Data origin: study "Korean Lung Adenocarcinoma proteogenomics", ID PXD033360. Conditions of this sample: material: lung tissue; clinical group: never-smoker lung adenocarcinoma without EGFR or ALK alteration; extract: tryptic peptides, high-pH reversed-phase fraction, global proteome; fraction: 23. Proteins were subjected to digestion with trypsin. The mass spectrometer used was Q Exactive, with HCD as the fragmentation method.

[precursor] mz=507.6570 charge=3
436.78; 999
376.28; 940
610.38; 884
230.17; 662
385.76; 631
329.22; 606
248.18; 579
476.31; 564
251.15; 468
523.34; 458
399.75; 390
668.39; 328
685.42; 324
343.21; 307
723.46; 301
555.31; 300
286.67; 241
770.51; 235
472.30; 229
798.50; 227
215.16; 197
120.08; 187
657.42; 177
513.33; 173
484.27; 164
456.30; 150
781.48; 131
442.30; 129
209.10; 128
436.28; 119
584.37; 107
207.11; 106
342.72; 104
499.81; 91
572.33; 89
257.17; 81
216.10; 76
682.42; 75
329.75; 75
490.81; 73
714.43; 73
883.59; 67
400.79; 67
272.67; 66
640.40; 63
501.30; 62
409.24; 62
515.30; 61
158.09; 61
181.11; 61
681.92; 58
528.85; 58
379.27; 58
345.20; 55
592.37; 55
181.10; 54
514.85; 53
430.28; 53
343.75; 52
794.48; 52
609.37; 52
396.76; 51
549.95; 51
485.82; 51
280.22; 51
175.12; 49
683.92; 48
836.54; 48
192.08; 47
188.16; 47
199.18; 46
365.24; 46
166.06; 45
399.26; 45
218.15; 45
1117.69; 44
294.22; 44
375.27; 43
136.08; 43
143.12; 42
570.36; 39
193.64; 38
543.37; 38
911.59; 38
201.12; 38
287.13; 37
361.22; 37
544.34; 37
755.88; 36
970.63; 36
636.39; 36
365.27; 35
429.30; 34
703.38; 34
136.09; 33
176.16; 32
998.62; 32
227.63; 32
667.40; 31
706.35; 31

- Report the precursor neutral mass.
  From (m/z − 1.00728) × 3 we get 1519.949 Da.

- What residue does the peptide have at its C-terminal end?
  Lysine, symbol K.

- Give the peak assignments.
  y1 (376.28); y2 (523.34); y3 (610.38); y4 (723.46); y5 (836.54); b1 2+ (193.64); b2 (501.30); b2 2+ (251.15); b3 (572.33); b3 2+ (286.67); b4 (685.42); b4 2+ (343.21); b5 (798.50); b5 2+ (399.75); b6 (911.59); b6 2+ (456.30); b7 (998.62); b7 2+ (499.81); y3-H2O (592.37); b2-NH3 (484.27); b3-NH3 (555.31); b4-NH3 (668.39); b5-NH3 (781.48); b7-H2O 2+ (490.81); a3 (544.34); a4 (657.42); a5 (770.51); a6 (883.59); a7 (970.63); LS internal (201.12); imm F (120.08); intact tag (230.17)

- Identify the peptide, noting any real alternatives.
  #1 [TMT6plex]-RDALLLSFK[TMT6plex] - near certain

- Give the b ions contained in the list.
  b1, b2, b3, b4, b5, b6 and b7.

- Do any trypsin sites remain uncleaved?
  After R1; 1 in total.